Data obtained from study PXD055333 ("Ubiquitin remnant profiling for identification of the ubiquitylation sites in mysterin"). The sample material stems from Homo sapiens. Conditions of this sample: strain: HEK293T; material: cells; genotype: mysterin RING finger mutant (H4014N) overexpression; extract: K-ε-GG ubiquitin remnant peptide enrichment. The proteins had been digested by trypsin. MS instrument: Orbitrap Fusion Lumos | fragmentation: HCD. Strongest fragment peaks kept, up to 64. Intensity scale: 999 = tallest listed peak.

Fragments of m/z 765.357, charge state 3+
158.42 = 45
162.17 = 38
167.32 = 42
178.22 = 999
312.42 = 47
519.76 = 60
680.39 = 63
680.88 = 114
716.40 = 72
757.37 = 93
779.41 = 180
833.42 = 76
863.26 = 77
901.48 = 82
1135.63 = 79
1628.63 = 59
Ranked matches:
- C(+57.02)GDC(+57.02)PSADPTVK(+114.04)LGAVGGSGFK (possible)
Explained peaks:
| m/z | ion |
|---|---|
| 716.40 | y14^2+ |
| 779.41 | y9 |
| 863.26 | b8 |
| 901.48 | y18^2+ |